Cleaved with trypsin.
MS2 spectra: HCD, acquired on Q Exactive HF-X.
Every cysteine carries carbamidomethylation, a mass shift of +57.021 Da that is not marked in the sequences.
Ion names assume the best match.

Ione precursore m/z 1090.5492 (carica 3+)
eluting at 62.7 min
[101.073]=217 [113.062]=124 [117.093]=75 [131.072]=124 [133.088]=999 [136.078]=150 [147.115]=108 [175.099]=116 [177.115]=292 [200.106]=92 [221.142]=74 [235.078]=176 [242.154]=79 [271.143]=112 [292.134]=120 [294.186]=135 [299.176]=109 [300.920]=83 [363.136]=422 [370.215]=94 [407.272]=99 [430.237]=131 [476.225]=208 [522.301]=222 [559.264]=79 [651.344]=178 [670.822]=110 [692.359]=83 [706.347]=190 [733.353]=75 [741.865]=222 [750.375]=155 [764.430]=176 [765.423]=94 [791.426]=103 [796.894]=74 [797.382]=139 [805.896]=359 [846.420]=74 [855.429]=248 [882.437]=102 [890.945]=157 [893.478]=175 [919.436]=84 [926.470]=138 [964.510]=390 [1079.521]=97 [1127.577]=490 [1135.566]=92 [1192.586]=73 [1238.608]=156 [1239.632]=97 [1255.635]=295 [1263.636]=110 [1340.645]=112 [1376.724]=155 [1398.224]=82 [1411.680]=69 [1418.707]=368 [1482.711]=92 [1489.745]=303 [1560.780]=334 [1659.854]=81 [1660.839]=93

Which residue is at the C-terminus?
That is lysine (K).

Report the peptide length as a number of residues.
The peptide has 29 residues.

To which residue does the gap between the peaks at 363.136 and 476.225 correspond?
A difference of 113.089 is observed; it matches leucine or isoleucine (L/I), residue mass 113.084.

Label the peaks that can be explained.
147.115 is y1 +K, 294.186 is y2 +F, 407.272 is y3 +L, 522.301 is y4 +D, 651.344 is y5 +E, 764.430 is y6 +L, 893.478 is y7 +E, 964.510 is y8 +A, 1127.577 is y9 +Y, 1255.635 is y10 +Q, 1418.707 is y11 +Y, 1489.745 is y12 +A, 1560.780 is y13 +A, 1659.854 is y14 +V, 235.078 is b2 +M(+15.99)S, 363.136 is b3 +Q, 476.225 is b4 +L, 919.436 is b8, 1340.645 is b12, 670.822 is b12 2+, 1411.680 is b13 +A, 706.347 is b13 2+, 1482.711 is b14 +A, 741.865 is b14 2+, 805.896 is b15 2+ +Q, 855.429 is b16 2+ +V, 890.945 is b17 2+ +A, 926.470 is b18 2+ +A, 1238.608 is y10-NH3, 559.264 is b5-H2O, 733.353 is b14-NH3 2+, 796.894 is b15-H2O 2+, 797.382 is b15-NH3 2+, 846.420 is b16-H2O 2+, 882.437 is b17-NH3 2+, 200.106 is int(AQ), 242.154 is int(QL), 271.143 is int(AAQ), 292.134 is int(YQ), 299.176 is int(AQV), 370.215 is int(VAAQ), 430.237 is int(SQLT), 101.073 is immonium Q, 136.078 is immonium Y

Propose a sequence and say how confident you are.
- M(+15.99)SQLTDQVHQGVAAQVAAYQYAELEDLFK	0.99

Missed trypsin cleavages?
None were missed.